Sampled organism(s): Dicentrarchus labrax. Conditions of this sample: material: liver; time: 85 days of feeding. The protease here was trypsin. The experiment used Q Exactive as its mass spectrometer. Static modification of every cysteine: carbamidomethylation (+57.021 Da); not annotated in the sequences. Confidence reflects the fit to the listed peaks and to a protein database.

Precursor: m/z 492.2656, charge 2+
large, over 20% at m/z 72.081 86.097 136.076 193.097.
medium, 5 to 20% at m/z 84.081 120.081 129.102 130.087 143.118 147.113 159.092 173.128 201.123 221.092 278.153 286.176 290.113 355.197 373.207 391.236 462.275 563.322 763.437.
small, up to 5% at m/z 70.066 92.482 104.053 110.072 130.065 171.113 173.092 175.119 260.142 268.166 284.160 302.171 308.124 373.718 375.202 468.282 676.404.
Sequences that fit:
- GYSLTAIMK, firm
Formula: C44H74N10O13S
Share of listed intensity explained: 83%
Cleavages seen: 7 of 8
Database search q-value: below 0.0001
Residues whose order the peaks leave open: G1-Y2
Ions assigned:
mz,ion
147.113,y1+
278.153,y2+
391.236,y3+
462.275,y4+
563.322,y5+
676.404,y6+
763.437,y7+
221.092,b2+
308.124,b3+
129.102,y1-H2O+
130.087,y1-NH3+
260.142,y2-H2O+
290.113,b3-H2O+
193.097,a2+
173.092,int. TA
173.128,int. SL-CO
201.123,int. SL
268.166,int. LTA-H2O
284.160,int. SLT-H2O
286.176,int. LTA
302.171,int. SLT
373.207,int. SLTA
84.081,imm(K-NH3)
86.097,imm(L/I)
104.053,imm(M)
136.076,imm(Y)